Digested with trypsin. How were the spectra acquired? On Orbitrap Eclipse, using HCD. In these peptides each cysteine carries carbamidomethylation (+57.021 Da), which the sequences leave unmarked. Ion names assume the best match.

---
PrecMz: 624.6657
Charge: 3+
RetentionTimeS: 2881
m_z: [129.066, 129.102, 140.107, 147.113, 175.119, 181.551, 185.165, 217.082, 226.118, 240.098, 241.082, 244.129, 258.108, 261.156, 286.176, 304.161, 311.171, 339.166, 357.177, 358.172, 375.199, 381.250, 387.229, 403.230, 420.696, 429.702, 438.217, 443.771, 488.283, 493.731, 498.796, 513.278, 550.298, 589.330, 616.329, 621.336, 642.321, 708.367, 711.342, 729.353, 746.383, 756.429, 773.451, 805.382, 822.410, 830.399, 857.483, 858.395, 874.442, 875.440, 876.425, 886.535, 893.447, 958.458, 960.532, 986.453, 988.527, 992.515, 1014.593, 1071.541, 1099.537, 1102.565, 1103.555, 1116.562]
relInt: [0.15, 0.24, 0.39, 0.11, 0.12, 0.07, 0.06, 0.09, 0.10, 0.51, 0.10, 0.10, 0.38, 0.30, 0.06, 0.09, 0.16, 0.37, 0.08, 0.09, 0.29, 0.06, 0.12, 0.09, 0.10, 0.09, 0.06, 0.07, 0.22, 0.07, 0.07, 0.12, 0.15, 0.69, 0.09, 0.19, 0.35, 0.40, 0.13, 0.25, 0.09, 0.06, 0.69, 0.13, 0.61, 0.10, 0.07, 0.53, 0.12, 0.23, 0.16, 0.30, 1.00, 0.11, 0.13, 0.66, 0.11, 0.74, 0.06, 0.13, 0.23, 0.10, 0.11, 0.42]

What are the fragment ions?
* 773.451 = y6
* 589.330 = y5
* 986.453 = b8
* 858.395 = b7
* 240.098 = internal-QE-H2O
* 258.108 = internal-QE
* 642.321 = b5
* 886.535 = y7
* 261.156 = y2
* 375.199 = y3
* 729.353 = b6
* 129.102 = y1-H2O
* 1099.537 = b9
* 488.283 = y4
* 711.342 = b6-H2O
* 1071.541 = a9
* 513.278 = b4
* 387.229 = y6^2
* 147.113 = y1
* 958.458 = a8
* 830.399 = a7
* 244.129 = y2-NH3
* 420.696 = b7-H2O^2
* 358.172 = y3-NH3
* 217.082 = internal-ES
* 429.702 = b7^2
* 443.771 = y7^2
* 498.796 = y8-H2O^2
* 493.731 = b8^2
* 286.176 = internal-K[Propionyl]T
* 1014.593 = y8
* 756.429 = y6-NH3

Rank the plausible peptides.
1. VRQEESEQIK[Propionyl]TLNNK (prob. 90%)

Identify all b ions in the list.
b4, b5, b6, b7, b8 and b9.

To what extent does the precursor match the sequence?
The theoretical m/z is 624.6656, which gives an error of +0.2 ppm.

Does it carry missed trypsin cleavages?
Uncut after R2; total 1.